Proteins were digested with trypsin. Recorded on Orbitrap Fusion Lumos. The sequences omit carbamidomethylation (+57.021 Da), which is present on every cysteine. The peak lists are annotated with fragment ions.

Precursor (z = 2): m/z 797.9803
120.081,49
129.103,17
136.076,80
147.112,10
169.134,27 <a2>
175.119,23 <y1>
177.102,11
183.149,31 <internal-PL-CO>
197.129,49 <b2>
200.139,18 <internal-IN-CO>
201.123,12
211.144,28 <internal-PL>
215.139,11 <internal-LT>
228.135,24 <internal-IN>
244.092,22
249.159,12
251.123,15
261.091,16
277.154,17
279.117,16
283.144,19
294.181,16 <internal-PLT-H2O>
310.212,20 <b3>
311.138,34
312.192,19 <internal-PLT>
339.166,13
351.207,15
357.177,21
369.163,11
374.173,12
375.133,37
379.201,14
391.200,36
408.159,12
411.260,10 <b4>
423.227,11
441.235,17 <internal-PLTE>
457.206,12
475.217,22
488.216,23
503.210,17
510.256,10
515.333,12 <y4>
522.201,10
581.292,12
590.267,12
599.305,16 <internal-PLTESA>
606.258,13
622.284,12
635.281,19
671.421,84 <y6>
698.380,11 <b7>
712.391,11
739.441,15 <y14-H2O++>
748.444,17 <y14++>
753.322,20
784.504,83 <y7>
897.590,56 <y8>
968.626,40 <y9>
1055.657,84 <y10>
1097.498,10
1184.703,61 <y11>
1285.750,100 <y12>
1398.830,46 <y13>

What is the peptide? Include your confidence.
VPLTESAILGVINLR
Confidence in the match: almost certain, 99%

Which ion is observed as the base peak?
m/z 1285.750 represents y12, namely the last 12 residues (TESAILGVINLR), charge 1+.